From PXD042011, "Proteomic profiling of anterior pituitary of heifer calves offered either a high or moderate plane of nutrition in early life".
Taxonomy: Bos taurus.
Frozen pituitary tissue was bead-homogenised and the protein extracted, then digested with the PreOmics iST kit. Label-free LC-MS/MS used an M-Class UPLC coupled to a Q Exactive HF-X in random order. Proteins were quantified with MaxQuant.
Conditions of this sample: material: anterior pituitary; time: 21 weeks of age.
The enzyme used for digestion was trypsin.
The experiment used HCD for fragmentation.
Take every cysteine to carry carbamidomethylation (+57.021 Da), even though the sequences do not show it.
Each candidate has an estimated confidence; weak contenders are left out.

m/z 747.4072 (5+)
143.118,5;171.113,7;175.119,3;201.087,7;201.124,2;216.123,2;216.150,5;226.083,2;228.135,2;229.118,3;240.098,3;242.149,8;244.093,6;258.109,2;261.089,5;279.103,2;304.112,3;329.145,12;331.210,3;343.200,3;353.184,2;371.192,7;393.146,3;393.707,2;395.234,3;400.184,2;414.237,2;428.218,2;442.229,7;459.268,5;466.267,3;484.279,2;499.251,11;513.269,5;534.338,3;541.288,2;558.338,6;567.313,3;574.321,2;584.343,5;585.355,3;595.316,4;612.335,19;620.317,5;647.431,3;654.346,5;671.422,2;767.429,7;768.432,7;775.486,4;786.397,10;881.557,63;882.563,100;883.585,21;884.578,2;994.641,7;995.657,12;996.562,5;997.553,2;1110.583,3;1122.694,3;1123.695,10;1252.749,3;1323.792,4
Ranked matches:
1. LALHVLQQQGLIPEHVESRPLYSPLQPDIEQGK 60%
Explained peaks: 393.71 y7++, 534.34 b5, 574.32 y5, 647.43 b6, 775.49 b7, 786.40 y7
Likely co-fragmented peptide: AVAEQIPLLVQGVR, charge 2, m/z 746.95; its peaks: 171.11 b2, 175.12 y1, 242.15 b3, 331.21 y3, 371.19 b4, 459.27 y4, 499.25 b5, 558.34 y5, 612.34 b6, 671.42 y6, 881.56 y8, 994.64 y9